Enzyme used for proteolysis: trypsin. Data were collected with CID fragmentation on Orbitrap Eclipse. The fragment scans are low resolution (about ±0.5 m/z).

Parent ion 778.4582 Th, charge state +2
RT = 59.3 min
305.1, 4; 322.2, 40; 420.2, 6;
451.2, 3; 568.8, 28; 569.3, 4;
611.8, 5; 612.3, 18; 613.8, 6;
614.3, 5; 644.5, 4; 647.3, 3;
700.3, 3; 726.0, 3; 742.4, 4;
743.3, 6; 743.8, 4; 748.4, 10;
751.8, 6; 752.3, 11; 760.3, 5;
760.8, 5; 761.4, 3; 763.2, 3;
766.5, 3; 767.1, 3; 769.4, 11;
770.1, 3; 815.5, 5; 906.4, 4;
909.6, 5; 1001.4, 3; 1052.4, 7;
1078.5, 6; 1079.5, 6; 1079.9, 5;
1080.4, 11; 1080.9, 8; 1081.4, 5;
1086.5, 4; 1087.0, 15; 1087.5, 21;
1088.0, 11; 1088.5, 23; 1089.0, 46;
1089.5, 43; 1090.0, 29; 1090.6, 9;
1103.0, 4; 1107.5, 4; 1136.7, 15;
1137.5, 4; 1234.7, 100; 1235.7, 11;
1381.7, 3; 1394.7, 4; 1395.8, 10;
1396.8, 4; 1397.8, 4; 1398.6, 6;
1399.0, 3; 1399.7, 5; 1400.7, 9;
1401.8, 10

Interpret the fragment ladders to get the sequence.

The precursor has m/z 778.4582 and charge 2+, which gives a neutral mass of 1554.902 Da.

Beginning at water plus a proton (19.018), read the y ions from the C-terminus:
y2 322.2: +303.2 = a gap that fits F + R, or M(+15.99) + R (order open)
y ion 647.3: +325.1 = a gap (residues unknown)
y ion 1079.5: +432.2 = K(+304.21)
y ion 1136.7: +57.2 = G
Taking the last y ion from MH+ leaves 419.2 = D with the terminal +304.21

b ions, from the N-terminus, starting at a proton (1.007):
b ion 909.6: +908.6 = a gap (residues unknown)
b ion 1234.7: +325.1 = a gap (residues unknown)
b ion 1381.7: +147.0 = F
MH+ minus water minus the last b ion: 156.2 = R

These steps get as far as [TMTpro]-DGK[TMTpro](325.1 Da)FR, leaving the gaps open.

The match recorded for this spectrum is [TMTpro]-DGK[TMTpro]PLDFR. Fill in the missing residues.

325.1: PLD, 325.164 by calculation
The peptide's calculated mass is 1554.902 Da.

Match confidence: 0.98
Peaks accounted for:
322.2: y2
568.8: y7^2
647.3: y5
769.4: parent-18^2
909.6: b3
1079.5: y6
1136.7: y7
1137.5: y7 M+1
1234.7: b6
1235.7: b6 M+1
1381.7: b7